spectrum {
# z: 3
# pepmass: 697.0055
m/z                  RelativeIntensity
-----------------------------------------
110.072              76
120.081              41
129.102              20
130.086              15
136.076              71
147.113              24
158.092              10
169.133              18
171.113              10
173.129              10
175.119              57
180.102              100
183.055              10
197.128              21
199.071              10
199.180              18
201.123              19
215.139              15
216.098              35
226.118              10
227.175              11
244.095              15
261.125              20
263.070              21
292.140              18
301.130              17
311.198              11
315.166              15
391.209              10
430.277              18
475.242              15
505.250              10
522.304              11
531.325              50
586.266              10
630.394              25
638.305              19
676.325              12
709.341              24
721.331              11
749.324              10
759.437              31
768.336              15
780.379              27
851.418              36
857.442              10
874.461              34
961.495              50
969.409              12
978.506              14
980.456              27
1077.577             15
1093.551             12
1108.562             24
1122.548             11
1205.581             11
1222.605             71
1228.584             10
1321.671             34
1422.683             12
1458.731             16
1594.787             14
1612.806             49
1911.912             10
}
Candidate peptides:
#1 IM(ox)DTPGHVNFSDEVTAALR [0.99]
Mods: oxidation on M2; Formula: C89H141N25O31S; Calculated monoisotopic mass: 2087.9946 Da; Precursor mass error: +0.0 ppm; Matched intensity: 52%; Cleavages seen: 13 of 18; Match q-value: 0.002; Precursor neutral mass: 2087.995 Da; Termini: one end was not made by the enzyme; Order not fixed by the main ion series: I1-M2, D3-T4, P5-G6, A16-L18
Assigned peaks: 110.07 -> immonium H; 120.08 -> immonium F; 158.09 -> y1-NH3; 173.13 -> internal-VT-CO; 175.12 -> y1; 197.13 -> b2-CH4SO; 201.12 -> internal-VT; 261.13 -> b2; 263.07 -> internal-M(ox)D; 292.14 -> internal-PGH; 391.21 -> internal-PGHV; 430.28 -> y4; 505.25 -> internal-PGHVN; 531.33 -> y5; 630.39 -> y6; 759.44 -> y7; 768.34 -> b7; 874.46 -> y8; 961.50 -> y9; 1108.56 -> y10; 1205.58 -> y11-NH3; 1222.61 -> y11; 1321.67 -> y12; 1458.73 -> y13; 1594.79 -> y15-H2O; 1612.81 -> y15; 1911.91 -> y18-CH4SO

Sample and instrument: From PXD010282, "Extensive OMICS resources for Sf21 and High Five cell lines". The study's record names Spodoptera frugiperda and Trichoplusia ni. enzyme=trypsin. Fragment m/z values are singly charged equivalents where a charge could be assigned, and as recorded otherwise.